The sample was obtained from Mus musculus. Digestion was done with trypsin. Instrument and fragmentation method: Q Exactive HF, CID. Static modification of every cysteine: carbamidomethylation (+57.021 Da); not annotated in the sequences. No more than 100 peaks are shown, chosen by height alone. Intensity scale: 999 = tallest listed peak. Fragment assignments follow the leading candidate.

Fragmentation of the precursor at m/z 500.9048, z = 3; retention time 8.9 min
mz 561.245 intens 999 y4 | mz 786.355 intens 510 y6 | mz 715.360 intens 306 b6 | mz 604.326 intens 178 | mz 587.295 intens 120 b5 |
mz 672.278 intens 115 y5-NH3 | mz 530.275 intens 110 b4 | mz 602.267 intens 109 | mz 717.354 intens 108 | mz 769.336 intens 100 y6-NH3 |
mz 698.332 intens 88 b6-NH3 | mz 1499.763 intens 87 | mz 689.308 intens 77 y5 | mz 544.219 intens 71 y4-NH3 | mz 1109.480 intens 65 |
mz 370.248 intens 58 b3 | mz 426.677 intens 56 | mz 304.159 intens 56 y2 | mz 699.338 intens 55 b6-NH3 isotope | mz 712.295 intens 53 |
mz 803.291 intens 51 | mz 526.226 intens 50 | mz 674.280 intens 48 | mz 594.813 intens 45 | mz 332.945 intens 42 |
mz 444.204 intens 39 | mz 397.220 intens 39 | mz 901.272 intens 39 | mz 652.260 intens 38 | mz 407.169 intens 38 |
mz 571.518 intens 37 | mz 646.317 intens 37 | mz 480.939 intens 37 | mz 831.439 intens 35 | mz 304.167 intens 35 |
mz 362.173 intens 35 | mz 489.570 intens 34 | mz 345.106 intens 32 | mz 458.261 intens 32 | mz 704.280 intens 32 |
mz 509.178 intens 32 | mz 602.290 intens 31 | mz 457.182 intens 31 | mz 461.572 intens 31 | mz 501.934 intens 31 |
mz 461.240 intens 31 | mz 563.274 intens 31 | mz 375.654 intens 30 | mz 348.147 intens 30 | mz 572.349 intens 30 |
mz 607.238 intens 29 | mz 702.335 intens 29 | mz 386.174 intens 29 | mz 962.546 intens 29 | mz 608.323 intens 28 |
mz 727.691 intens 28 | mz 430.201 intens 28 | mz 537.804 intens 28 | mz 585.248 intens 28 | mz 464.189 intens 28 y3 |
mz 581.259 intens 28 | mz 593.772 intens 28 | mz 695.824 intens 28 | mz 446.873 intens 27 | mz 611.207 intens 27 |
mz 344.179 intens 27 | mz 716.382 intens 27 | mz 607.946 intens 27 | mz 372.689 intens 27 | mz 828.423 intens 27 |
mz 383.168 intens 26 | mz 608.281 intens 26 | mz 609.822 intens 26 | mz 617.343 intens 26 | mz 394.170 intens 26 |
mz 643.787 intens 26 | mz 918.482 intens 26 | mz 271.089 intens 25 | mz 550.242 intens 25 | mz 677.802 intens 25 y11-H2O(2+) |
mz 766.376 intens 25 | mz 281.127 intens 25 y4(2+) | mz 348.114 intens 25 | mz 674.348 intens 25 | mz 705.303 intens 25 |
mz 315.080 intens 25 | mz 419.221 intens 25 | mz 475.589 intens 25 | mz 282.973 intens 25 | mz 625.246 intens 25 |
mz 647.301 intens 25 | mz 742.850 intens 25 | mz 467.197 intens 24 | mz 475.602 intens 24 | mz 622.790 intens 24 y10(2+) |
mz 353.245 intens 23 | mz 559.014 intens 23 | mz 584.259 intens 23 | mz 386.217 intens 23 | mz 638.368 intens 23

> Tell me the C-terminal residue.
Arginine, symbol R.

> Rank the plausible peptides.
KQICGQPQPCER 0.99

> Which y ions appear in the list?
y2, y3, y4, y5, y6 and y10.